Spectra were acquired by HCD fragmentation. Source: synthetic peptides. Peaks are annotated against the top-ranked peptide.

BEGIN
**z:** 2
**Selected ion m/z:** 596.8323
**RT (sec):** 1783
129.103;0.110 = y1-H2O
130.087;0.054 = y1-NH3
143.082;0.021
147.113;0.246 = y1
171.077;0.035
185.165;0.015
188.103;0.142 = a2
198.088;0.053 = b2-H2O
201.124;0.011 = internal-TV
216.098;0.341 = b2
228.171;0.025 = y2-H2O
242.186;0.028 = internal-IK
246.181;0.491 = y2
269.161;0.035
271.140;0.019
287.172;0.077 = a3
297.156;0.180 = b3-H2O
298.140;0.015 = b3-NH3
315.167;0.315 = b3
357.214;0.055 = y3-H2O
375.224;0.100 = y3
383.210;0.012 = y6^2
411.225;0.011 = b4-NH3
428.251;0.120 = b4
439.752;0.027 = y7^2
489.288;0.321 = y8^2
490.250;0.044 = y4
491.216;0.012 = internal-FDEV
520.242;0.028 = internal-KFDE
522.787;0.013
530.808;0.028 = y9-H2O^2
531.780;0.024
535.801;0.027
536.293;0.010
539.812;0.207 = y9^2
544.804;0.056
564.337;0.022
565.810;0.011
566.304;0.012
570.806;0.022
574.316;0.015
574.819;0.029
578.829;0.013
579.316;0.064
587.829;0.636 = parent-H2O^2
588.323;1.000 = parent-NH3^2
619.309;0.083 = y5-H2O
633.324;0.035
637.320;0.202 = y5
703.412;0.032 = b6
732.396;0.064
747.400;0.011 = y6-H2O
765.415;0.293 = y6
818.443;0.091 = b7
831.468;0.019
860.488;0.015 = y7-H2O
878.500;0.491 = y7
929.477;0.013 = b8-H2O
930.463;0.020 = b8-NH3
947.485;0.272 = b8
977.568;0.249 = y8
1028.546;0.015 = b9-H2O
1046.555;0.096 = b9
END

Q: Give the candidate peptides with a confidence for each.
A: NTVIKFDEVK (confidence 99%)

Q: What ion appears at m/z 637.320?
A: What appears at m/z 637.320 is y5, namely the last 5 residues (FDEVK), charge 1+.

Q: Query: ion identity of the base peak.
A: The peak at m/z 588.323 is the ion parent-NH3^2, which here means the whole peptide after loss of ammonia.

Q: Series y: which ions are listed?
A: y1, y2, y3, y4, y5, y6, y7, y8 and y9.

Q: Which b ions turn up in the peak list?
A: b2, b3, b4, b6, b7, b8 and b9.